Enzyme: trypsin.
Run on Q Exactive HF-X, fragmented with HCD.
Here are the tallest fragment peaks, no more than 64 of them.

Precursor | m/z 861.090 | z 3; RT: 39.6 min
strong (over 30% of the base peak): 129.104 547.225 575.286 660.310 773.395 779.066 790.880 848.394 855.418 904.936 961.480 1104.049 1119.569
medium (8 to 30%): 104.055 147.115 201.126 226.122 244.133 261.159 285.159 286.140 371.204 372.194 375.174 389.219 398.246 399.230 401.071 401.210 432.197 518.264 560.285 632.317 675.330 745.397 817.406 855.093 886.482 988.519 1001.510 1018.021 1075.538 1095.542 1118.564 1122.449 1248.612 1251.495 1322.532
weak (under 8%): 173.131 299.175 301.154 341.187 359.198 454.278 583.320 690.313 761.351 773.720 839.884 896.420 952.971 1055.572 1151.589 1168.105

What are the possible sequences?
MDKGDIIIDGGNSNYKDNLEQNK
Certainty: high

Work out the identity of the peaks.
104.055 (M immonium); 129.104 (y1-H2O); 147.115 (y1); 244.133 (y2-NH3); 261.159 (y2); 301.154 (internal DKG); 372.194 (y3-NH3); 375.174 (b3); 389.219 (y3); 399.230 (internal GDII); 432.197 (b4); 518.264 (y4); 547.225 (b5); 632.317 (a6); 660.310 (b6); 745.397 (y6); 773.395 (b7); 779.066 (y21 3+); 790.880 (y14 2+); 817.406 (y22 3+); 839.884 (y15-NH3 2+); 848.394 (y15 2+); 855.093 (prec-H2O 3+); 855.418 (prec-NH3 3+); 886.482 (b8); 896.420 (y16-NH3 2+); 904.936 (y16 2+); 952.971 (y17-NH3 2+); 961.480 (y17 2+); 988.519 (y8); 1001.510 (b9); 1018.021 (y18 2+); 1075.538 (y19 2+); 1095.542 (y20-NH3 2+); 1104.049 (y20 2+); 1151.589 (y9); 1168.105 (y21 2+); 1248.612 (y10-NH3)